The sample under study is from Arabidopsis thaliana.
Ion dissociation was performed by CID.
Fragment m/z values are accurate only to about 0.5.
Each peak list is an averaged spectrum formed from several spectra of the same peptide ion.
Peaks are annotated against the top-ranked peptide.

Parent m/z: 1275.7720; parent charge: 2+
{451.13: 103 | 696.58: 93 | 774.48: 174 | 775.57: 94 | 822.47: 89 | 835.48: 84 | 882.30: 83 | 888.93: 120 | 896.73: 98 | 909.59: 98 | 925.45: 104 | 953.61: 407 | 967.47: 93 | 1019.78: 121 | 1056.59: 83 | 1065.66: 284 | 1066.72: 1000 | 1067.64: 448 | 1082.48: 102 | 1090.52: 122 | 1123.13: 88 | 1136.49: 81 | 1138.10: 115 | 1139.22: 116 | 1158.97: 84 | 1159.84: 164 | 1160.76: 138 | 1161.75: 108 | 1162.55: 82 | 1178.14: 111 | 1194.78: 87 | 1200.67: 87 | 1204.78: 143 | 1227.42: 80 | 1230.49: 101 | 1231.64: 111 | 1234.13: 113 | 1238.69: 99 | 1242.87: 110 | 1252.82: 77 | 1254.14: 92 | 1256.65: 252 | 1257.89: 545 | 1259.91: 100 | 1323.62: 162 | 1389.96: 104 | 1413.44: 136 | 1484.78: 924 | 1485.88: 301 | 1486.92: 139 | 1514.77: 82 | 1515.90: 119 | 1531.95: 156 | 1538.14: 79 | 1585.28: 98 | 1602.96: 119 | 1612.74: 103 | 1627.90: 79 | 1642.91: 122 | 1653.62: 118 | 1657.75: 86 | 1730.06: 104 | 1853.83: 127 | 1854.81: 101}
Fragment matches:
* 451.13 = y1
* 774.48 = y4
* 775.57 = y4 isotope
* 822.47 = b5-H2O
* 925.45 = a6
* 953.61 = b6
* 1019.78 = y7
* 1066.72 = b7
* 1067.64 = b7 isotope
* 1090.52 = y8
* 1257.89 = y10-NH3
* 1389.96 = b10
* 1484.78 = y12
* 1485.88 = y12 isotope
* 1531.95 = b12
Candidate peptides:
1. (itraq8)-TAFSELIPLLAAGSTPLLK(itraq8) | 90%
Chemical formula: C105[13C]14H200N26[15N]2O32
Theoretical neutral mass: 2549.5294 Da
Backbone bonds with an ion: 7 of 18
Protein match: Probable plastid-lipid-associated protein 3, chloroplastic (PAP3, O82291)
Residues the ladder does not order: T1-L6, P8-L10, G13-T15, P16-L18